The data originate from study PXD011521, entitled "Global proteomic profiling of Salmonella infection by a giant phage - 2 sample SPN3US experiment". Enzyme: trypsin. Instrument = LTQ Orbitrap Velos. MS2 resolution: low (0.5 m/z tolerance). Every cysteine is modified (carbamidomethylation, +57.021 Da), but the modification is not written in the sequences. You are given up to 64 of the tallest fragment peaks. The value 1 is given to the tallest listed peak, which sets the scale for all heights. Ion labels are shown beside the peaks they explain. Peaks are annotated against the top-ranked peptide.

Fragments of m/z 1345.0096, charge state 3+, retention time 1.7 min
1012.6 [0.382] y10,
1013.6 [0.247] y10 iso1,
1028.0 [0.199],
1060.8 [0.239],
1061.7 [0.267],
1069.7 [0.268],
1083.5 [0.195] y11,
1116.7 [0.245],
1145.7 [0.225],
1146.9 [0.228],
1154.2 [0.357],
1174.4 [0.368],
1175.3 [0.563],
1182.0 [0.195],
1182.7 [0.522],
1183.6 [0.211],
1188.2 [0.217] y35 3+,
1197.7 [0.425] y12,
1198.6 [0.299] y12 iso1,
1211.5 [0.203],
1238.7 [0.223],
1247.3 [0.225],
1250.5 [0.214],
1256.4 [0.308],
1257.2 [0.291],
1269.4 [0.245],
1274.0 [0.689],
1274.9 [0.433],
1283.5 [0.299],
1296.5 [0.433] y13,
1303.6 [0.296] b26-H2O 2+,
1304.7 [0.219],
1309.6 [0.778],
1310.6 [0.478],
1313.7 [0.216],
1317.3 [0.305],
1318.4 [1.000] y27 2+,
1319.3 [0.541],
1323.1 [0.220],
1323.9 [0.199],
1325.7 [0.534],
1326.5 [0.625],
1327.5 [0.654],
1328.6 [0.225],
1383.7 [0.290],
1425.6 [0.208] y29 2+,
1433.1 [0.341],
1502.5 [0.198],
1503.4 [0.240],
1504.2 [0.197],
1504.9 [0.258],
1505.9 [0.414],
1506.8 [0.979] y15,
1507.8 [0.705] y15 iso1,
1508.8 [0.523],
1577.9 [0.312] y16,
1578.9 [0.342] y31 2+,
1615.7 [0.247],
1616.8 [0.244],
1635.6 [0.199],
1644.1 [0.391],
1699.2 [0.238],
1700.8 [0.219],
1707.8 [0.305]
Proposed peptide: LTAGEM[Dioxidation]QGGCFTISSIGGLGTTHFAPIVNAPEVAILGVSK
Match probability: 35%